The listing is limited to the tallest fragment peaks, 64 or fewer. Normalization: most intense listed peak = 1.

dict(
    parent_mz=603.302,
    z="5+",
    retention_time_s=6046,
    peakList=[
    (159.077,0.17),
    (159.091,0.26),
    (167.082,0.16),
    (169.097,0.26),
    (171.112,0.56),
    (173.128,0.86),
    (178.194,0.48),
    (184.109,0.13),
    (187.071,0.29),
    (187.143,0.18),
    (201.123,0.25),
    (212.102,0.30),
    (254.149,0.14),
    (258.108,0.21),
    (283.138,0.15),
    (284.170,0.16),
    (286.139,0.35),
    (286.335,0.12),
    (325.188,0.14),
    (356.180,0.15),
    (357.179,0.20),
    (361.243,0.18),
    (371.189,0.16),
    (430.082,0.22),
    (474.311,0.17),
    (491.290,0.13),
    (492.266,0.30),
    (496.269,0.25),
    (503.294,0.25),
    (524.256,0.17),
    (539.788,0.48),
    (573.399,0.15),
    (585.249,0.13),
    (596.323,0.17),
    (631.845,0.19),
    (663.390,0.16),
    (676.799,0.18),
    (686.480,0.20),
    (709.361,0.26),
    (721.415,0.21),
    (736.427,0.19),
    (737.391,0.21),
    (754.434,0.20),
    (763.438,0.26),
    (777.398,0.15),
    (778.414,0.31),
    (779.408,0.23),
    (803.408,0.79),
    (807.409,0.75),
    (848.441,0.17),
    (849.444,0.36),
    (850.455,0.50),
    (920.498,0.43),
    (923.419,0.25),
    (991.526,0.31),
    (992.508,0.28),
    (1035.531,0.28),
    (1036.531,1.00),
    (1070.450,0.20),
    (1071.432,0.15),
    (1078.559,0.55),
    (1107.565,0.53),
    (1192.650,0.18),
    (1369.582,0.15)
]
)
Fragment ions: y2 at 284.170 | y4 at 492.266 | y7 at 807.409 | y8 at 920.498 | y9 at 991.526 | y9^2+ at 496.269 | y10 at 1078.559 | y10^2+ at 539.788 | y11^2+ at 596.323 | y12^2+ at 631.845 | y14^2+ at 737.391 | b2 at 171.112 | b3 at 286.139 | b4 at 357.179 | internal ADA at 258.108 | internal PNA at 283.138 | internal ADAL at 371.189
Top hit: VADALTNAVAHVDDM[+15.9949]PNALSALSDLHAHK (fairly confident, 90%)
Calculated mass: 3011.4771 Da; Explained intensity: 30%; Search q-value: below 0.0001; From protein: Hemoglobin subunit alpha (HBA1, P69905); Position in protein: 63-91; Protein's organism: Homo sapiens

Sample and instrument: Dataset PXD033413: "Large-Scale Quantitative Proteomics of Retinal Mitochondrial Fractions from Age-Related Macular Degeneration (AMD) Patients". The sample is from Homo sapiens. Recorded for this sample: material: retinal pigment epithelium, organelle-enriched fraction; clinical group: early AMD (Minnesota Grading System stage 2). Proteins were digested with trypsin. Acquired on Orbitrap Fusion Lumos.